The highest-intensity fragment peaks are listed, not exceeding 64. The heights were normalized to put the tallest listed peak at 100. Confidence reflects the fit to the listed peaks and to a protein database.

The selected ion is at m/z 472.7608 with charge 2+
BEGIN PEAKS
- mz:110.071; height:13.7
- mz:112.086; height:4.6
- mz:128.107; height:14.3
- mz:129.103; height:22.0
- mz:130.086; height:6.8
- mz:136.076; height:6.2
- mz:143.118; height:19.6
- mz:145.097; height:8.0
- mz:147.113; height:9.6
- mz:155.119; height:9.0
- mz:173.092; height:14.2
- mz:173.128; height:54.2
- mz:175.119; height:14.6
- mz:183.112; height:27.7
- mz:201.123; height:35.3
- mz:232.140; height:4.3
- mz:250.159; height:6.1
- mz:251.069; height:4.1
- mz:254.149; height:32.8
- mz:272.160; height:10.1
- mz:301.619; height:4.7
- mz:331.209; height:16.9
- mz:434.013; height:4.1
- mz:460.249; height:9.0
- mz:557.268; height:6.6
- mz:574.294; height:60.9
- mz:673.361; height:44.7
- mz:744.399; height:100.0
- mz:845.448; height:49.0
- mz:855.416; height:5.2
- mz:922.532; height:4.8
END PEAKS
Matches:
1. VTAVNEVGR (prob. 0.99)
Modifications: none
Molecular formula: C39H69N13O14
Calculated monoisotopic mass: 943.5087 Da
Protein match: Neural cell adhesion molecule L1-like protein (Chl1, P70232)
Location: 686-694
Neutral mass: 943.507 Da
Residues whose order the peaks leave open: none
Annotated peaks:
112.086	immonium R-NH3
145.097	TA-CO internal
173.092	TA internal
173.128	a2
175.119	y1
183.112	b2-H2O
201.123	b2
232.140	y2
254.149	b3-H2O
272.160	b3
331.209	y3
460.249	y4
557.268	y5-NH3
574.294	y5
673.361	y6
744.399	y7
845.448	y8

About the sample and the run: Species listed for the study: Homo sapiens and Mus musculus. Enzymatic digestion was performed using trypsin. Ion dissociation was performed by HCD.